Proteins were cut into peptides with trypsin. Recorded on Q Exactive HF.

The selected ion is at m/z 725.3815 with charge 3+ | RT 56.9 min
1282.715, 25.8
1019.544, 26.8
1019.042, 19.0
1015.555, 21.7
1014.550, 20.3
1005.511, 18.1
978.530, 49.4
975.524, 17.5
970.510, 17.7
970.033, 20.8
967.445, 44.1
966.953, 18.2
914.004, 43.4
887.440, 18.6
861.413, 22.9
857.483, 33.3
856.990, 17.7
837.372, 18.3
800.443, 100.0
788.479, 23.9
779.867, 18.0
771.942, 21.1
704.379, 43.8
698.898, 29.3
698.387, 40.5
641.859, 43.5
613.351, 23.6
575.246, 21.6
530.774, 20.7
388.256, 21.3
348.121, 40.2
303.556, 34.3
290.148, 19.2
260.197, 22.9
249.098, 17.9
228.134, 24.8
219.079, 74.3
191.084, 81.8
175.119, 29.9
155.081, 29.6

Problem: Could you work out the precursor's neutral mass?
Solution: The value is 2173.123 Da, the product of (m/z − 1.00728) and 3.

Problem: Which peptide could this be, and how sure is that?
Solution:
#1 M[Oxidation]AENLGFLGPLKNQAADQIK [99%]

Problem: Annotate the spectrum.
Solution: {"155.08": "b2-CH4SO", "191.08": "a2", "219.08": "b2", "228.13": "NL internal", "260.20": "y2", "348.12": "b3", "388.26": "y3", "575.25": "b5", "613.35": "y11++", "641.86": "y12++", "771.94": "y14++", "800.44": "y15++", "856.99": "y16++", "914.00": "y17++", "970.03": "y18-NH3++", "978.53": "y18++", "1005.51": "b19-H2O++", "1015.56": "y9", "1282.72": "y12"}

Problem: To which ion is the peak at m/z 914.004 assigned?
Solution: At m/z 914.004 the ion is y17++, which denotes the last 17 residues (NLGFLGPLKNQAADQIK), charge 2+.

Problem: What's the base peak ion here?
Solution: The peak at m/z 800.443 is y15++: the last 15 residues (GFLGPLKNQAADQIK), charge 2+.

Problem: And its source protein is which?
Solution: Succinate--CoA ligase [GDP-forming] subunit beta, mitochondrial (SUCLG2, Q3MHX5), residues 207 to 226 (shared; other genes: 1).

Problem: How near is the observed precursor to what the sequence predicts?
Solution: Calculated m/z: 725.3807; error: +1.2 ppm.